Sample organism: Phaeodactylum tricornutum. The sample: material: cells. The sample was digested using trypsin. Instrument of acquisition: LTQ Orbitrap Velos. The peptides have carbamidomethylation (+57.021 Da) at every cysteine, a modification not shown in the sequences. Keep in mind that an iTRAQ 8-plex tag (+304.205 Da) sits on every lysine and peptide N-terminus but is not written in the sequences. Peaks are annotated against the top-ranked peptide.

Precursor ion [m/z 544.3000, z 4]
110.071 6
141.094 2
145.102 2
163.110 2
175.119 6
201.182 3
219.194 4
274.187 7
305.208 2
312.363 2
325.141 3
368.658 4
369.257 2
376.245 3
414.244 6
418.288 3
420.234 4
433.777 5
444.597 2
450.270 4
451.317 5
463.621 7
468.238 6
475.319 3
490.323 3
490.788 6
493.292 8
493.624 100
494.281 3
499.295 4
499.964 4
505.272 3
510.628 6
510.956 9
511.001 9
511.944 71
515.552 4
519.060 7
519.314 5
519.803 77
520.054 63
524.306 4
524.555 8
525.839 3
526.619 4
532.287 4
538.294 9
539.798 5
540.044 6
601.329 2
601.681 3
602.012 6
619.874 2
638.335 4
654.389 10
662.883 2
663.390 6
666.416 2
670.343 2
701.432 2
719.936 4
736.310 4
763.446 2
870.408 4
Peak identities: 175.119 [y1]; 274.187 [y2]; 325.141 [y5²⁺]; 736.310 [y6]; 368.658 [y6²⁺]; 369.257 [b1²⁺]; 433.777 [b2²⁺]; 490.323 [b3²⁺]; 525.839 [b4²⁺]; 619.874 [b6²⁺]; 663.390 [b7²⁺]; 719.936 [b8²⁺]; 763.446 [b9²⁺]; 414.244 [y4-H3PO4]; 638.335 [y6-H3PO4]; 670.343 [y13-H3PO4²⁺]; 654.389 [b7-H2O²⁺]; 519.803 [precursor-H3PO4⁴⁺]; 539.798 [precursor-H2O⁴⁺]; 540.044 [precursor-NH3⁴⁺]; 110.071 [imm. H]; 305.208 [cleaved tag]; 520.054 [precursor-H3PO4⁴⁺ isotope]
Rank 1: KELATSSISHAS[Phospho]VR
Probability correct: 0.98
Modified residues: phosphorylation on S12
Formula: C76[13C]14H157N26[15N]2O31P
Precursor error: -0.4 ppm
Intensity explained: 41%
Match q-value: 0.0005
Organism: Phaeodactylum tricornutum
Residues the ladder does not order: T5-S6, H10-S12